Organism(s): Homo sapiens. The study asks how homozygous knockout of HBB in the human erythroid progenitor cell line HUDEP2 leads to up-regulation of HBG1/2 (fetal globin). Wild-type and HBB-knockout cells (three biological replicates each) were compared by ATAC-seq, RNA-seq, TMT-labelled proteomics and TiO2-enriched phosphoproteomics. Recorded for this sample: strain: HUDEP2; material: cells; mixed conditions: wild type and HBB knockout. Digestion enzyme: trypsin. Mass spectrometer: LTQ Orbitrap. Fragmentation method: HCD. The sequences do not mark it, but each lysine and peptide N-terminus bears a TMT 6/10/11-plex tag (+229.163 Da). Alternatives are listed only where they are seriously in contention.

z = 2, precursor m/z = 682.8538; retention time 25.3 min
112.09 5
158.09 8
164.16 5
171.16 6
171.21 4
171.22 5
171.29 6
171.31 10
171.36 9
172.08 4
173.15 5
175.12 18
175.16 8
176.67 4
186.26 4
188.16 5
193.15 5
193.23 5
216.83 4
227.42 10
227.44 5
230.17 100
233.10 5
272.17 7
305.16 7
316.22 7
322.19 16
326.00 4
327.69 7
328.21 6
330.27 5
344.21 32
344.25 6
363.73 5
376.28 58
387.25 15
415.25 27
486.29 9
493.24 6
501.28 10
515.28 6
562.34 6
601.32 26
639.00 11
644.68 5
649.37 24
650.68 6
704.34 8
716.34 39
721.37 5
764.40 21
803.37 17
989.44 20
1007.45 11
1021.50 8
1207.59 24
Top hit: NAADDSADK
Match probability: 90%
Modifications: only the fixed ones
Intensity explained: 58%
Cleavages seen: 7 of 8
Source protein: Zinc finger protein 217 (ZNF217, O75362)
Neutral mass: 1363.693 Da
Order not fixed by the main ion series: A7-D8
Explained peaks: 376.28 (y1); 562.34 (y3); 649.37 (y4); 764.40 (y5); 1021.50 (y8); 344.21 (b1); 415.25 (b2); 486.29 (b3); 601.32 (b4); 716.34 (b5); 803.37 (b6); 989.44 (b8); 316.22 (a1); 387.25 (a2); 230.17 (intact tag)